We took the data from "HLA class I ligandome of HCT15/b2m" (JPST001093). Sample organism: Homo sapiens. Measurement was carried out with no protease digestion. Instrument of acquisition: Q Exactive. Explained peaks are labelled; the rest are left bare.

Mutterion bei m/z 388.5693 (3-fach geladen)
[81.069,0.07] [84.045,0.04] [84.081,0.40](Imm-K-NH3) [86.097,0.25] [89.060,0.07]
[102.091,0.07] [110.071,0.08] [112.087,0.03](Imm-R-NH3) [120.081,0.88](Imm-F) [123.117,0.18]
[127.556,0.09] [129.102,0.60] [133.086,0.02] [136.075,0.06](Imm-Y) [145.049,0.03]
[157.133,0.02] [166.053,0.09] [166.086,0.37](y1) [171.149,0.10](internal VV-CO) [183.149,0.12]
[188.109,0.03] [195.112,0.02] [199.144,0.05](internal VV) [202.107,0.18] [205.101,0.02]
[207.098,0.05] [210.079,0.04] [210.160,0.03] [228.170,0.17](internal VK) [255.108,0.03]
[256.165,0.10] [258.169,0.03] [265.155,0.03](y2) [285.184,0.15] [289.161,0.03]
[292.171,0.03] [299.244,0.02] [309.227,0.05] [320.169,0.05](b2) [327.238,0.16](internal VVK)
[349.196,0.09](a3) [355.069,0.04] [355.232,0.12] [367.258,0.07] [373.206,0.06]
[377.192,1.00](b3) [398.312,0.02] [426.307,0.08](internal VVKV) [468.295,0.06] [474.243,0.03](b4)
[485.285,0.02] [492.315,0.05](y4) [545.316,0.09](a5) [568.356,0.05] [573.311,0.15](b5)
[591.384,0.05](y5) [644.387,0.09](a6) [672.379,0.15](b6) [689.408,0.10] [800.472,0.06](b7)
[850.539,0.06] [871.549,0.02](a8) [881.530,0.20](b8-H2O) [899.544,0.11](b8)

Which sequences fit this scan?
RYGPVVKVVF
Match probability: 0.99

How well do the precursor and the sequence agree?
We calculate m/z 388.5694, so the error is -0.2 ppm.